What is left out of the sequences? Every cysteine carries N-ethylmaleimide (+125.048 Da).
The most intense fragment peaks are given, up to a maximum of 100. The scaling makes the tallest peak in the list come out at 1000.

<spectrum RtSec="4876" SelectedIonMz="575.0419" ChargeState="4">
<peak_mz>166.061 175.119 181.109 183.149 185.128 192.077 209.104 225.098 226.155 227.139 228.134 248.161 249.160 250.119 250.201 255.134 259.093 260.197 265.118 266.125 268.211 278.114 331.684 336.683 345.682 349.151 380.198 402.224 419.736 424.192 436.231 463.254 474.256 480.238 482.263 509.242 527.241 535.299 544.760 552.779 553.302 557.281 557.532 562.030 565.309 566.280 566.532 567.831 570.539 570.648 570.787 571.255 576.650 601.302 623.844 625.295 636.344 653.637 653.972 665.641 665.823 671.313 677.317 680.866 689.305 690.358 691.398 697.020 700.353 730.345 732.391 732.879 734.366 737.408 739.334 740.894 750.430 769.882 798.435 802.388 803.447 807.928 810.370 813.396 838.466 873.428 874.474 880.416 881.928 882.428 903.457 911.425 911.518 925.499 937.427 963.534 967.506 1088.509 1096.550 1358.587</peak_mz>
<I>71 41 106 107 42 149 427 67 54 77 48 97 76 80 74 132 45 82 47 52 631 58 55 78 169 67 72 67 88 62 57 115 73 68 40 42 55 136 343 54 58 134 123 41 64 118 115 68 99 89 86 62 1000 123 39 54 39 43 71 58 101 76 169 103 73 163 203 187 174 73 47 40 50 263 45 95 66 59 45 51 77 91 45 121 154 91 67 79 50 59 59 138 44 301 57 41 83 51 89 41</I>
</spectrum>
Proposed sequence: AHGIGVHSAEEIEEFGK(+8)DDLK(+8)
Reliability: very strong
Other candidates: nothing close
PTMs: a heavy SILAC label on K17 and a heavy SILAC label on K21
Elemental formula: C87[13C]12H153N23[15N]4O35
Calculated mass: 2296.1306 Da
Error: +3.4 ppm
Matched intensity: 41%
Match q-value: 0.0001
Fragment assignments:
181.11 → a_2
209.10 → b_2
228.13 → int. GIG
250.20 → y_2-H2O
266.13 → b_3
268.21 → y_2
336.68 → b_7^2
380.20 → b_8^2
419.74 → y_7^2
424.19 → int. GK(+8)DD
436.23 → b_5
480.24 → b_10^2
535.30 → b_6
544.76 → b_11^2
557.28 → y_20^4
557.53 → y_20^4 M+1
570.54 → precursor-H2O^4
570.79 → precursor-NH3^4
601.30 → b_12^2
665.82 → b_13^2
677.32 → b_19^3
691.40 → y_6
697.02 → y_19^3
730.35 → b_14^2
734.37 → y_12^2
769.88 → y_13^2
813.40 → y_14^2
838.47 → y_7
881.93 → y_15^2
882.43 → y_15^2 M+1
967.51 → y_8
1088.51 → b_11
1096.55 → y_9

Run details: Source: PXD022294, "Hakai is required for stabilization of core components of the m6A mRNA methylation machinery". The sample material stems from Drosophila melanogaster. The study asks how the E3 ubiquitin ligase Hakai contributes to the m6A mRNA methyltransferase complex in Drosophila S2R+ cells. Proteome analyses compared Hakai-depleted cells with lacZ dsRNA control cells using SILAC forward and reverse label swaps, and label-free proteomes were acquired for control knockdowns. Sample conditions: strain: S2R+; material: cells; silac mix: Hakai knockdown (heavy) vs lacZ control knockdown (light), forward. Peptides were generated by digestion with trypsin. The instrument in this experiment was Q Exactive Plus; ions were fragmented by HCD.